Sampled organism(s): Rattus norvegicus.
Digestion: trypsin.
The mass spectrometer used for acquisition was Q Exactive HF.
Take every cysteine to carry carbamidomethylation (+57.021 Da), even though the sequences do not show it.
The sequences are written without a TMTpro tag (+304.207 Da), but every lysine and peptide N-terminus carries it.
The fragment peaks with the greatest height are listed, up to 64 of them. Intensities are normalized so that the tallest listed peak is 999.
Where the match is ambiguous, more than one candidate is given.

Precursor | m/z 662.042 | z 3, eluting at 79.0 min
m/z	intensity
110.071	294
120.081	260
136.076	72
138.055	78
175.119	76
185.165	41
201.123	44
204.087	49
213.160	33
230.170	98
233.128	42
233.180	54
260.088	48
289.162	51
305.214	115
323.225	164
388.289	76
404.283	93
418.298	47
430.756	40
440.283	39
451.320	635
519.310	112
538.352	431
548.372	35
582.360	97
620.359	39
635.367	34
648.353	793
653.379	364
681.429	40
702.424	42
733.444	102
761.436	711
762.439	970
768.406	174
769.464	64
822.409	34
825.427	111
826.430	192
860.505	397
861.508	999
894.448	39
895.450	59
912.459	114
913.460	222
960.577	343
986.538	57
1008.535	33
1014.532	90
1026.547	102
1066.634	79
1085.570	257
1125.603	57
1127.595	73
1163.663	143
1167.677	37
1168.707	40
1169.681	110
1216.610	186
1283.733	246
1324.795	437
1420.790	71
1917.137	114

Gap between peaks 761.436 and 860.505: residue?
The gap is 99.069, which matches valine (V), residue mass 99.068.

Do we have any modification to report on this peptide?
Yes, this peptide has deamidation on N11.

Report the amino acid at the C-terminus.
It is lysine (K).

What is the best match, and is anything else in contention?
VDEIVVLSGDN(deam)SK
Match probability: 99%
Also possible: n/a

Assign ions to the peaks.
* 260.088 = internal SGD
* 305.214 = whole tag
* 404.283 = b1
* 451.320 = y1
* 519.310 = b2
* 538.352 = y2
* 620.359 = a3
* 635.367 = y3-H2O
* 648.353 = b3
* 653.379 = y3
* 733.444 = a4
* 761.436 = b4
* 768.406 = y4
* 825.427 = y5
* 860.505 = b5
* 894.448 = y6-H2O
* 912.459 = y6

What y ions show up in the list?
y1, y2, y3, y4, y5 and y6.

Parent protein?
Flotillin-2 (Flot2, Q9Z2S9), residues 378 to 390.

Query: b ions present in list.
b1, b2, b3, b4 and b5.

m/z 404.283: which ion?
Identity of m/z 404.283: b1 - the first residue (V), charge 1+.